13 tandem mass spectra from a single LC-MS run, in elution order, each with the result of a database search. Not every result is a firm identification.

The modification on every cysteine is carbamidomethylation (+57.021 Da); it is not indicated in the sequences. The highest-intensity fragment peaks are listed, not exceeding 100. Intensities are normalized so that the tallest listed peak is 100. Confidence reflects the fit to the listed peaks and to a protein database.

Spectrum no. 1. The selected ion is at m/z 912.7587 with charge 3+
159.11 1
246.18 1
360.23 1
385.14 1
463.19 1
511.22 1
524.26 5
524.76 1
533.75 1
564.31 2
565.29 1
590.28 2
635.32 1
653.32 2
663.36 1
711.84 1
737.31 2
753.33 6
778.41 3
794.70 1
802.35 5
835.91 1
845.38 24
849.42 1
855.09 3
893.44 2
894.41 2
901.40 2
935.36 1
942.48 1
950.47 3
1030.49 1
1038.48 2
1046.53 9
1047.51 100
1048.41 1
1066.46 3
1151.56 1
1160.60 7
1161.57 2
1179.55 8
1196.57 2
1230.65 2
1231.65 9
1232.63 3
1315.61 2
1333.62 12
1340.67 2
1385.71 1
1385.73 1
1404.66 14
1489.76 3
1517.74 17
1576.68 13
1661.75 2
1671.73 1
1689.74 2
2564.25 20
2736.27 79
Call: M[Oxidation]YSLISAADADVANGNVT[Phospho]DALLCKK
P(correct): 50%
Also possible: M[Oxidation]YSLIS[Phospho]AADADVANGNVTDALLCKK, 5%
Fragment annotation for the first candidate: 849.42 y15^2, 511.22 b4, 1385.73 y13-98, 835.91 y16-98^2, 893.44 y17-98^2, 1161.57 y22-17^2, 2736.27 precursor

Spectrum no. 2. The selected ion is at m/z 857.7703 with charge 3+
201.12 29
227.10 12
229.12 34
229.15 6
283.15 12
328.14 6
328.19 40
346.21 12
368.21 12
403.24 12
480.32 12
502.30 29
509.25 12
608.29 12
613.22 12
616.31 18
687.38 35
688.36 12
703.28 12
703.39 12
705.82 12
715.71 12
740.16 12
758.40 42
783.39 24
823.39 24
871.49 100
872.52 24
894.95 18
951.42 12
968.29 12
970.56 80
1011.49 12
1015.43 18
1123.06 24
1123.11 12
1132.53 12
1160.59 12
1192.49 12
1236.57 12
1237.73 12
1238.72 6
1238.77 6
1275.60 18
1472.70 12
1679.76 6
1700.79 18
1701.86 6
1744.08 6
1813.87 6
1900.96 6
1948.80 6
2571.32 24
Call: DIVPETGAPVSTS[Phospho]PAVVIAANVGQAK
P(correct): 65%
Also possible: DIVPETGAPVS[Phospho]TSPAVVIAANVGQAK, 15%; DIVPETGAPVST[Phospho]SPAVVIAANVGQAK, 10%
Fragment annotation for the first candidate: 346.21 y3, 403.24 y4, 502.30 y5, 687.38 y7, 758.40 y8, 871.49 y9, 970.56 y10, 1237.73 y13, 894.95 y18^2, 229.12 b2, 328.19 b3, 783.39 b8, 1700.79 b17, 1813.87 b18, 1123.11 y24-98^2, 1236.57 b13-98, 201.12 a2, 2571.32 precursor, 227.10 internal PE, 480.32 internal PAVVI

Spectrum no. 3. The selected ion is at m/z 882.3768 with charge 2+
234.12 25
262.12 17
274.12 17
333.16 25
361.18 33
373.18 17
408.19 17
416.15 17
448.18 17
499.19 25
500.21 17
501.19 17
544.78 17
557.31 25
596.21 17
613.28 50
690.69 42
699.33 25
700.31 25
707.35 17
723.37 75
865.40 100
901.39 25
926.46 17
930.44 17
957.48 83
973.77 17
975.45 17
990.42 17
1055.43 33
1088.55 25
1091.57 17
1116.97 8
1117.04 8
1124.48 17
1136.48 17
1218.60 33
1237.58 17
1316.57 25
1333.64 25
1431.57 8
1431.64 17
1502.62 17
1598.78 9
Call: NFADGGFSFPS[Phospho]PVADR
P(correct): 90%
PTMs: phosphorylation on S11
Formula: C76H107N20O27P
Monoisotopic mass: 1762.7352 Da
Backbone bonds with an ion: 6 of 15
Order taken from the database: N1-F2, G5-F7, S8-S11, P12-V13, A14-R16
Fragment annotation: 361.18 y3, 557.31 y5, 1055.43 y9, 1316.57 y12, 1431.57 y13, 1502.62 y14, 262.12 b2, 333.16 b3, 448.18 b4, 723.37 y7-98, 957.48 y9-98, 1218.60 y12-98, 1333.64 y13-98, 234.12 a2

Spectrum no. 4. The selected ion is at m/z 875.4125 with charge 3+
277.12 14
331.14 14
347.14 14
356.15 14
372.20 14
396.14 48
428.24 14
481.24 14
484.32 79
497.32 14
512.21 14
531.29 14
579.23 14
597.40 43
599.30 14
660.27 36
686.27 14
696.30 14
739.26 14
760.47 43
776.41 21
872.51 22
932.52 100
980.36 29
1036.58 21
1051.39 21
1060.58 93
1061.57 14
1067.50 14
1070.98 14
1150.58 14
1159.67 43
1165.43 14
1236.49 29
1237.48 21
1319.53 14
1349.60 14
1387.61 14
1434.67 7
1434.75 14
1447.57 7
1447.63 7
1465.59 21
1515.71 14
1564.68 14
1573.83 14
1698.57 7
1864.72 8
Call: AGDST[Phospho]PEELANATQVQGDYLPIVR
P(correct): 60%
Also possible: AGDS[Phospho]TPEELANATQVQGDYLPIVR, 30%
Fragment annotation for the first candidate: 484.32 y4, 597.40 y5, 760.47 y6, 932.52 y8, 1060.58 y9, 1159.67 y10, 1573.83 y14, 980.36 b9, 1051.39 b10, 1165.43 b11, 1236.49 b12, 1465.59 b14, 1564.68 b15, 1864.72 b18, 1067.50 b11-98, 1319.53 b13-18, 1447.57 b14-18, 1061.57 y9 13C, 1237.48 b12 13C

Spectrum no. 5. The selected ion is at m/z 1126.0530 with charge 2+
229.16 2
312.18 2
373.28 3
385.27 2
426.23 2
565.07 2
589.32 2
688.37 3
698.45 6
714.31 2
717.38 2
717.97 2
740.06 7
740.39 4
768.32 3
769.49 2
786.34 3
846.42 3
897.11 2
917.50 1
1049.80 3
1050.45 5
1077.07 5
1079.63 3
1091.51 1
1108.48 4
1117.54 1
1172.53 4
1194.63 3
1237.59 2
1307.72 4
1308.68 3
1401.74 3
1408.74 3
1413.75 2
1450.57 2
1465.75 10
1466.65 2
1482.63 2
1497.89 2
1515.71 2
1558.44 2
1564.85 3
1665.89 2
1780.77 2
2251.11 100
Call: ALAYS[Phospho]TVGTLDYM[Oxidation]APEVLLK
P(correct): 90%
PTMs: phosphorylation on S5 and oxidation on M13
Formula: C99H160N21O34PS
Monoisotopic mass: 2250.0895 Da
Backbone bonds with an ion: 10 of 19
Order taken from the database: A1-S5, Y12-M13, P15-V17, L18-K20
Fragment annotation: 373.28 y3, 698.45 y6, 769.49 y7, 1194.63 y10, 1307.72 y11, 1408.74 y12, 1465.75 y13, 1564.85 y14, 1665.89 y15, 786.34 b7, 1172.53 b11, 1482.63 b13, 589.32 b6-98, 688.37 b7-98, 768.32 b7-18, 846.42 b9-98, 1237.59 b12-98, 1077.07 precursor-98^2, 1117.54 precursor-17^2, 2251.11 precursor

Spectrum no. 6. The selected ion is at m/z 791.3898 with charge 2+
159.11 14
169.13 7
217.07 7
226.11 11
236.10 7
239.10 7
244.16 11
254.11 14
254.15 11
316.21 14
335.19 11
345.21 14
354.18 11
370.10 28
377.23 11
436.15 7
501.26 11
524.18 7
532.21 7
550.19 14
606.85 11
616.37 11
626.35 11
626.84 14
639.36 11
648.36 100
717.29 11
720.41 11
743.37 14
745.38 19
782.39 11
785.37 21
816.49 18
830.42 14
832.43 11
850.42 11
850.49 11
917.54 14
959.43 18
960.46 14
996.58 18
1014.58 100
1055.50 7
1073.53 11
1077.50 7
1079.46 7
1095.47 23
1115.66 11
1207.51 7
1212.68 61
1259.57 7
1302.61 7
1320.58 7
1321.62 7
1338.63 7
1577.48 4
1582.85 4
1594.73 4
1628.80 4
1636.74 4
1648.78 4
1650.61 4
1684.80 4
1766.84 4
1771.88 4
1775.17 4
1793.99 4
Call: STT[Phospho]PTPTLSGLTTPK
P(correct): 50%
Also possible: S[Phospho]TTPTPTLSGLTTPK, 40%; ST[Phospho]TPTPTLSGLTTPK, 10%
Fragment annotation for the first candidate: 244.16 y2, 345.21 y3, 616.37 y6, 816.49 y8, 917.54 y9, 1014.58 y10, 1115.66 y11, 1212.68 y12, 606.85 y12^2, 370.10 b3, 1338.63 b13, 996.58 y10-18, 648.36 y13-98^2, 550.19 b5-18, 1320.58 b13-18, 782.39 precursor-18^2

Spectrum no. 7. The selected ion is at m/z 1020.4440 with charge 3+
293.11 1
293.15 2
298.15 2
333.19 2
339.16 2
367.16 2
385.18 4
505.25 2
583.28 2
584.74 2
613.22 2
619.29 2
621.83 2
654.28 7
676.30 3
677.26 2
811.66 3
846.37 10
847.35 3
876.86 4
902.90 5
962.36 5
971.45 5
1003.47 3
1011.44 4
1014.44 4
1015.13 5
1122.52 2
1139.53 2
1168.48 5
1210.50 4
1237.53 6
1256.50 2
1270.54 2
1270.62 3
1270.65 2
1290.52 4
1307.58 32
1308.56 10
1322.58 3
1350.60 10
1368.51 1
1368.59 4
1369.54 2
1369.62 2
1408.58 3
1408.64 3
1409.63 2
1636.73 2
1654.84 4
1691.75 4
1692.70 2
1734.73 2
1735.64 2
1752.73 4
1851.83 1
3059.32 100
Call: VNDQYGRS[Phospho]PASLPDATPFTDGGGGGGGDTGR
P(correct): 75%
Also possible: VNDQY[Phospho]GRSPASLPDATPFTDGGGGGGGDTGR, 15%
Fragment annotation for the first candidate: 333.19 y3, 505.25 y5, 619.29 y7, 676.30 y8, 367.16 y9^2, 847.35 y11, 962.36 y12, 1210.50 y14, 1307.58 y15, 654.28 y15^2, 1408.64 y16, 1691.75 y19, 846.37 y19^2, 902.90 y20^2, 1168.48 b10, 584.74 b10^2, 1368.59 b12, 1752.73 b16, 876.86 b16^2, 1290.52 y15-17, 1237.53 b11-18, 1270.62 b12-98, 1350.60 b12-18, 1654.84 b16-98, 1734.73 b16-18, 1014.44 precursor-18^3, 3059.32 precursor, 1308.56 y15 13C, 1409.63 y16 13C

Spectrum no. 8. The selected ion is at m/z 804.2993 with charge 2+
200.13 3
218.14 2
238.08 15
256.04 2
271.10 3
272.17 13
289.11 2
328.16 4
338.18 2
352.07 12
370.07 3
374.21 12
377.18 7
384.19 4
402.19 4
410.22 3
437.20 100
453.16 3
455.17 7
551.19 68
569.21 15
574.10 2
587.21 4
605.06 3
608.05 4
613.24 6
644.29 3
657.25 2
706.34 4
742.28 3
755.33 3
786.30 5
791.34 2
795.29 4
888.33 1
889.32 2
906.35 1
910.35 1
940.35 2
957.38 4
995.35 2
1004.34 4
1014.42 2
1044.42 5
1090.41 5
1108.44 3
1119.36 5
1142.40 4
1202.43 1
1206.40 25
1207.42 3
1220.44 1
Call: GSSGISDDM[Oxidation]ESSS[Phospho]PR
P(correct): 80%
Also possible: GSSGISDDM[Oxidation]ES[Phospho]SSPR, 10%; GSSGISDDM[Oxidation]ESS[Phospho]SPR, 10%
Fragment annotation for the first candidate: 272.17 y2, 613.24 y5, 742.28 y6, 889.32 y7, 1004.34 y8, 1119.36 y9, 1206.40 y10, 289.11 b4, 402.19 b5, 995.35 b10, 644.29 y6-98, 791.34 y7-98, 906.35 y8-98, 940.35 y8-64, 551.19 y9-18^2, 1108.44 y10-98, 1142.40 y10-64, 271.10 b4-18, 384.19 b5-18, 374.21 a5, 755.33 precursor-98^2, 795.29 precursor-18^2, 1207.42 y10 13C

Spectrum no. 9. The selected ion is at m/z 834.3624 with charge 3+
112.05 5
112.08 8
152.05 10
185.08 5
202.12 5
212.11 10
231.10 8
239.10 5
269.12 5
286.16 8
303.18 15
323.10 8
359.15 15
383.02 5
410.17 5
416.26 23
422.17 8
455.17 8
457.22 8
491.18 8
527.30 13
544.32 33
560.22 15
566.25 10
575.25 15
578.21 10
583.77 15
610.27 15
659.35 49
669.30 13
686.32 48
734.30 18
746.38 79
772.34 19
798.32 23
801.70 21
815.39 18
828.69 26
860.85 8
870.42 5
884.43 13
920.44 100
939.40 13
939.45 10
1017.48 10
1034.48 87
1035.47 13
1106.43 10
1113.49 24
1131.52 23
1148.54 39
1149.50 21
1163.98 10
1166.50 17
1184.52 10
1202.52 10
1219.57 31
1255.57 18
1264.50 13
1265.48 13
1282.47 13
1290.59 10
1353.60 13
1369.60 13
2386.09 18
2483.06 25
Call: AGTENGRPSS[Phospho]SSAANNSSSDQIQR
P(correct): 50%
Also possible: AGTENGRPSSS[Phospho]SAANNSSSDQIQR, 25%; AGTENGRPS[Phospho]SSSAANNSSSDQIQR, 15%
Fragment annotation for the first candidate: 303.18 y2, 416.26 y3, 544.32 y4, 659.35 y5, 746.38 y6, 920.44 y8, 1034.48 y9, 1148.54 y10, 1219.57 y11, 610.27 y11^2, 1290.59 y12, 359.15 b4, 686.32 b7, 870.42 b9, 1282.47 b13, 734.30 b15^2, 1163.98 b23^2, 286.16 y2-17, 527.30 y4-17, 815.39 y7-18, 1017.48 y9-17, 1131.52 y10-17, 566.25 y10-17^2, 1202.52 y11-17, 1166.50 y23-98^2, 212.11 b3-18, 455.17 b5-18, 669.30 b7-17, 939.45 b10-98, 1106.43 b11-18, 1113.49 b12-98, 1184.52 b13-98, 1264.50 b13-18, 1265.48 b13-17, 1255.57 b14-98, 1369.60 b15-98, 202.12 a3, 801.70 precursor-98^3, 828.69 precursor-17^3, 231.10 internal TE, 1035.47 y9 13C

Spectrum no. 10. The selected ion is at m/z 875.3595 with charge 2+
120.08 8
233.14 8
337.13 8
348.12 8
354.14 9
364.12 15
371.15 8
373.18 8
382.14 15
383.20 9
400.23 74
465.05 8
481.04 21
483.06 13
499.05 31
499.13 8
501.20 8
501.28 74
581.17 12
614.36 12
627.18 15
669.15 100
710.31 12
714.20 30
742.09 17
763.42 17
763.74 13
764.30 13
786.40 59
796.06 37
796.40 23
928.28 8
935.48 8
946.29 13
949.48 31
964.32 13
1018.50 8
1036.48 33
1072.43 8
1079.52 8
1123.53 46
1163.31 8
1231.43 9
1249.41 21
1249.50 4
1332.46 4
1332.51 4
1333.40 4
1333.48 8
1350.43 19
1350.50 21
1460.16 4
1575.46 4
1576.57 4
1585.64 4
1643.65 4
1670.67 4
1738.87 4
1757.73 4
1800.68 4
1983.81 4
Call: [Gln->pyro-Glu]-QNSS[Phospho]FSSYGDLTPQR
P(correct): 60%
Also possible: [Gln->pyro-Glu]-QNS[Phospho]SFSSYGDLTPQR, 40%
Fragment annotation for the first candidate: 400.23 y3, 501.28 y4, 614.36 y5, 786.40 y7, 949.48 y8, 1036.48 y9, 1123.53 y10, 627.18 b5, 714.20 b6, 964.32 b8, 1249.41 b11, 1350.50 b12, 383.20 y3-17, 1018.50 y9-18, 710.31 y12-18^2, 382.14 b4-98, 946.29 b8-18, 1231.43 b11-18, 1332.46 b12-18, 1333.48 b12-17, 120.08 imm F

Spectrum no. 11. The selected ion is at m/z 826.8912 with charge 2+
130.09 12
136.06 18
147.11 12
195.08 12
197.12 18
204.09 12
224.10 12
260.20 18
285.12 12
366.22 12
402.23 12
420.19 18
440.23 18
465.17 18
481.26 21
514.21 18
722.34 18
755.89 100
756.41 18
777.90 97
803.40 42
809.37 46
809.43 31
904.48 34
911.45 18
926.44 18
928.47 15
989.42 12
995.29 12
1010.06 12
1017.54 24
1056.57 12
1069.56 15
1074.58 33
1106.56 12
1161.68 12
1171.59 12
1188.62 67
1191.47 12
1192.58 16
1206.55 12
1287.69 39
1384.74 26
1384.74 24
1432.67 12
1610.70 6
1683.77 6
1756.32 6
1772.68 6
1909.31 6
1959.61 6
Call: TS[Phospho]PVNGLTGEDELLK
P(correct): 70%
Also possible: T[Phospho]SPVNGLTGEDELLK, 30%
Fragment annotation for the first candidate: 147.11 y1, 260.20 y2, 803.40 y7, 904.48 y8, 1017.54 y9, 1074.58 y10, 1188.62 y11, 1287.69 y12, 1384.74 y13, 465.17 b4, 1056.57 y10-18, 1171.59 y11-17, 481.26 b5-98, 809.43 b9-98, 777.90 precursor-98^2

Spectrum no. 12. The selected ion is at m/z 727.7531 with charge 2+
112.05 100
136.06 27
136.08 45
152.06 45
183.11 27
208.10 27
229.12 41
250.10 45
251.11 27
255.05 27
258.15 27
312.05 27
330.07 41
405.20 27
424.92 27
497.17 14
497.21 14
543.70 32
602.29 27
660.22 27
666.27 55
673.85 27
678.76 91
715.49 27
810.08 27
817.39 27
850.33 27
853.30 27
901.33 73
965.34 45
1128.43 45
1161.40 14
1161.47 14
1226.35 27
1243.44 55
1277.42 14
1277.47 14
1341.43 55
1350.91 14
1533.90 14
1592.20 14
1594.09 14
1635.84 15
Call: IDYDS[Phospho]DM[Oxidation]NEEK
P(correct): 99%
PTMs: phosphorylation on S5 and oxidation on M7
Formula: C55H84N13O29PS
Monoisotopic mass: 1453.4956 Da
Backbone bonds with an ion: 4 of 10
Order taken from the database: Y3-D6, M7-N8, E9-K11
Fragment annotation: 405.20 y3, 666.27 y5, 1226.35 y9, 1341.43 y10, 229.12 b2, 258.15 y2-18, 602.29 y5-64, 850.33 y7-98, 965.34 y8-98, 1128.43 y9-98, 1243.44 y10-98, 1277.42 y10-64, 678.76 precursor-98^2, 136.08 imm Y

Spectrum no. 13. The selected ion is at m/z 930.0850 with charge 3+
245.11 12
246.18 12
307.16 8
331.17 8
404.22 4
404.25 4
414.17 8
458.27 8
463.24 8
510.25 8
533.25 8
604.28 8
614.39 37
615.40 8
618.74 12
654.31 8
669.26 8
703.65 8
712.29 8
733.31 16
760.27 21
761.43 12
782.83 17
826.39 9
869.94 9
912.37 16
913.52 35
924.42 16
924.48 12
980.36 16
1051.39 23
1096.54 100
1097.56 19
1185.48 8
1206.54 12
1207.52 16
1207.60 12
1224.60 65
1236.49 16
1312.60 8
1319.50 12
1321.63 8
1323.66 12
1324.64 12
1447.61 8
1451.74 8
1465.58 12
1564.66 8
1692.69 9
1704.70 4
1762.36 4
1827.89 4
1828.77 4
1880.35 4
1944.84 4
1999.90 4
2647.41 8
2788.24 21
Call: AGDST[Phospho]PEELANATQVQGDYM[Oxidation]PIASVK
P(correct): 70%
Also possible: AGDS[Phospho]TPEELANATQVQGDYM[Oxidation]PIASVK, 30%
Fragment annotation for the first candidate: 246.18 y2, 404.25 y4, 614.39 y6, 761.43 y7, 924.48 y8, 1096.54 y10, 1224.60 y11, 1323.66 y12, 1451.74 y13, 980.36 b9, 1051.39 b10, 1236.49 b12, 1465.58 b14, 1564.66 b15, 1692.69 b16, 1206.54 y11-18, 1207.60 y11-17, 604.28 y11-17^2, 1321.63 y24-18^2, 414.17 b5-98, 1319.50 b13-18, 1447.61 b14-18, 924.42 precursor-17^3, 2788.24 precursor, 654.31 internal PEELAN, 615.40 y6 13C, 1097.56 y10 13C, 1324.64 y12 13C

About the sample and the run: The sample is from Arabidopsis thaliana. Protein cleavage by trypsin. Acquisition instrument: TripleTOF 5600.